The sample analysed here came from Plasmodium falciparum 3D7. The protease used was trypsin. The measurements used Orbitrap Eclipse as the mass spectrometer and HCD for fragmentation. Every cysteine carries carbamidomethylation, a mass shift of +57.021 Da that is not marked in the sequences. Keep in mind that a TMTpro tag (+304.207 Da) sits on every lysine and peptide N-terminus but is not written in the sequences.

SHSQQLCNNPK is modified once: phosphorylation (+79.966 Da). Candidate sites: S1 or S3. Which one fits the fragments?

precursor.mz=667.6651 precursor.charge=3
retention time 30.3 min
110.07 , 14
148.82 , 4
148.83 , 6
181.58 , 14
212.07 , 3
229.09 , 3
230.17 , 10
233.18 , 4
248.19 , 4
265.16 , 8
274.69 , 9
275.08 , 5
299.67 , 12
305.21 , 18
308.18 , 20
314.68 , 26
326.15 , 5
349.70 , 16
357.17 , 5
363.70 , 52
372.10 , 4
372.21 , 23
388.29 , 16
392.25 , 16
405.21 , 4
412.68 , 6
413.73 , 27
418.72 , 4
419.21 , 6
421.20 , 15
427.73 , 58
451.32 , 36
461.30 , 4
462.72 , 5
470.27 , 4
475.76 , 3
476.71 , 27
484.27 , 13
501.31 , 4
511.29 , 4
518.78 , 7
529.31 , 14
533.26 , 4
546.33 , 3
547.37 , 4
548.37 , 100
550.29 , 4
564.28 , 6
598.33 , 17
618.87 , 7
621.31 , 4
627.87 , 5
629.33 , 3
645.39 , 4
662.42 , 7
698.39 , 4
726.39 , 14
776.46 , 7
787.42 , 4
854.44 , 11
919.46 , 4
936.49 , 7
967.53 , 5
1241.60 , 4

Agreement with b2²⁺ at 265.16, b1 at 392.25 and b2 at 529.31 is found for S3 but not for S1. So it is S3: SHS(ph)QQLCNNPK.

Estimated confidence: 99%
What each peak is: 110.07 = immonium H | 229.09 = int. NN | 265.16 = b2²⁺ | 274.69 = y2²⁺ | 275.08 = int. CN | 299.67 = b3-H3PO4²⁺ | 305.21 = whole tag | 326.15 = int. NNP | 363.70 = b4-H3PO4²⁺ | 392.25 = b1 | 412.68 = b4²⁺ | 427.73 = b5-H3PO4²⁺ | 451.32 = y1 | 476.71 = b5²⁺ | 484.27 = b6-H3PO4²⁺ | 501.31 = a2 | 511.29 = b2-H2O | 529.31 = b2 | 533.26 = b6²⁺ | 548.37 = y2 | 564.28 = b7-H3PO4²⁺ | 598.33 = b3-H3PO4 | 621.31 = b8-H3PO4²⁺ | 645.39 = y3-NH3 | 662.42 = y3 | 726.39 = b4-H3PO4 | 776.46 = y4 | 854.44 = b5-H3PO4 | 919.46 = y5-NH3 | 936.49 = y5 | 967.53 = b6-H3PO4 | 1241.60 = b8-H3PO4